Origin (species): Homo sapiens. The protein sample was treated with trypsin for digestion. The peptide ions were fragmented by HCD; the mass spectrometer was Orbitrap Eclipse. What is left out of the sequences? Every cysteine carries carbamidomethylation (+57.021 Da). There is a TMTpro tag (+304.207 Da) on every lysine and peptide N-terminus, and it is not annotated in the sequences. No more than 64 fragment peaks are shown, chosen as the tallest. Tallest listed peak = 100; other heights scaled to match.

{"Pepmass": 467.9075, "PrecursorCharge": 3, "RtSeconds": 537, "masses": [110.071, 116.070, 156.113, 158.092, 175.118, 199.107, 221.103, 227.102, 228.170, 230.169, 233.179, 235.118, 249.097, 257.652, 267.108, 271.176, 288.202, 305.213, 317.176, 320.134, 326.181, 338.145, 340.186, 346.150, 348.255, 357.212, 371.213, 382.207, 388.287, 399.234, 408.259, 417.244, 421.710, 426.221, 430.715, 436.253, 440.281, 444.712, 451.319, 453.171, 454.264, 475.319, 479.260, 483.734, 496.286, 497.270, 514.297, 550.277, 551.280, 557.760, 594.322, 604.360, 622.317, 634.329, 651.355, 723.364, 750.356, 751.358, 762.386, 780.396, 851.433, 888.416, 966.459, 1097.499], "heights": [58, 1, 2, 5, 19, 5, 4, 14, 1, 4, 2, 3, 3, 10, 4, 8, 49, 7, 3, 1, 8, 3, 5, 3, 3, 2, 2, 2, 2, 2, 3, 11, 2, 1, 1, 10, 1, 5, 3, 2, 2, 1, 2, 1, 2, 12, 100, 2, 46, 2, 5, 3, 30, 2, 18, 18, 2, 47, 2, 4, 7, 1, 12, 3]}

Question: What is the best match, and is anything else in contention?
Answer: MDAEHPELR, probability 0.99

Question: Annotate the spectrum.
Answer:
110.071  imm(H)
158.092  y1-NH3
175.118  y1
199.107  internal-PE-CO
227.102  internal-PE
235.118  internal-HP
249.097  internal-EH-H2O
257.652  y4++
267.108  internal-EH
271.176  y2-NH3
288.202  y2
305.213  whole tag
317.176  y5-H2O++
320.134  internal-AEH-H2O
326.181  y5++
338.145  internal-AEH
340.186  internal-PEL
399.234  y3-H2O
408.259  a1
417.244  y3
426.221  y7++
436.253  b1
444.712  b5++
453.171  internal-DAEH
483.734  y8++
496.286  y4-H2O
497.270  y4-NH3
514.297  y4
551.280  b2
557.760  b7++
594.322  a3
622.317  b3
634.329  y5-NH3
651.355  y5
723.364  a4
751.358  b4
762.386  y6-H2O
780.396  y6
851.433  y7
888.416  b5
966.459  y8

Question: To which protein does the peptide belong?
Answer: Secernin-1 (SCRN1, Q12765), residues 197 to 205.